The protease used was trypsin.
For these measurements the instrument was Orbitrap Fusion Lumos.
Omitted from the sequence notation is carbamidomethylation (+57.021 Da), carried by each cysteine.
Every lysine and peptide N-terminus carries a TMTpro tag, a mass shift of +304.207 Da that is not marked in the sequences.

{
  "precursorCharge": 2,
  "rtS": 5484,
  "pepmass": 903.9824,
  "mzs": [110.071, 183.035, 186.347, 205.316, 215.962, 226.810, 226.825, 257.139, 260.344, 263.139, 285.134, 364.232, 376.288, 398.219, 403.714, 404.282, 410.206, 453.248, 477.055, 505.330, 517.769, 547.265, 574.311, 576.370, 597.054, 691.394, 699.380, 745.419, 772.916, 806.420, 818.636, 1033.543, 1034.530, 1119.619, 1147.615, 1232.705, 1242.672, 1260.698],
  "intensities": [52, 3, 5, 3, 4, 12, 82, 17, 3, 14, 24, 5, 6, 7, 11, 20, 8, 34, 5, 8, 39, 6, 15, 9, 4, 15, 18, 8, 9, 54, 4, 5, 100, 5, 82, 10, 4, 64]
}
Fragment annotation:
* 110.071 = immonium H
* 257.139 = int(HF-28)
* 263.139 = y2
* 285.134 = int(HF)
* 364.232 = int(LIH)
* 376.288 = a1
* 398.219 = int(IHF)
* 404.282 = b1
* 410.206 = y3
* 505.330 = b2
* 547.265 = y4
* 576.370 = b3
* 691.394 = b4
* 699.380 = b10(2+)
* 772.916 = b11(2+)
* 806.420 = b5
* 1034.530 = b7
* 1119.619 = a8
* 1147.615 = b8
* 1232.705 = a9
* 1260.698 = b9
Peptide: VTADDVELIHFPF [very high]
Mods: only the fixed ones; Precursor mass error: -1.2 ppm; Intensity explained: 69%